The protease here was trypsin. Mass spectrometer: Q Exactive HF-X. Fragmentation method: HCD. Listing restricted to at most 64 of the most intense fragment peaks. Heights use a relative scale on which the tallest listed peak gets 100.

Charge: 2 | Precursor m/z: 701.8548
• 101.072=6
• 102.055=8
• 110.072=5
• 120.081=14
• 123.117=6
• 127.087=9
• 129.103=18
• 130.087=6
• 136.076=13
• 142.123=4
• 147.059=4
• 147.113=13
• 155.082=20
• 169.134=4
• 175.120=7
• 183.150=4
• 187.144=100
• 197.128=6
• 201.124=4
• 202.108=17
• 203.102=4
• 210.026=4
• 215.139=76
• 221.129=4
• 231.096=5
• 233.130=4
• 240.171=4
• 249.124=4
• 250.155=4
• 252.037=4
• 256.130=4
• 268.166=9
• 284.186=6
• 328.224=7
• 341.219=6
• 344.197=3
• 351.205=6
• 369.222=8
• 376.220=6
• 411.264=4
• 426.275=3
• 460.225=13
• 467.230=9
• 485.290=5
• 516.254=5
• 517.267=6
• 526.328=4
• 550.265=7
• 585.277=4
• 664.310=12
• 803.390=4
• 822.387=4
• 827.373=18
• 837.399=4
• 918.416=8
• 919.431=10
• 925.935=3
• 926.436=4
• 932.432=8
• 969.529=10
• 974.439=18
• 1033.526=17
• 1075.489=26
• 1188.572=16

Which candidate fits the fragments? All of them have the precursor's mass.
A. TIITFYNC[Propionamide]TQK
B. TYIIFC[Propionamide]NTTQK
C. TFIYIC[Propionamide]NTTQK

TIITFYNC[Propionamide]TQK, candidate A.

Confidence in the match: fairly confident
Marked peaks: 101.072 -> Q immonium, 120.081 -> F immonium, 129.103 -> y1-H2O, 130.087 -> y1-NH3, 136.076 -> Y immonium, 147.113 -> y1, 187.144 -> a2, 197.128 -> b2-H2O, 215.139 -> b2, 221.129 -> internal-TF-CO, 249.124 -> internal-TF, 328.224 -> b3, 376.220 -> y3, 411.264 -> b4-H2O, 550.265 -> y4, 664.310 -> y5, 827.373 -> y6, 974.439 -> y7, 1075.489 -> y8, 1188.572 -> y9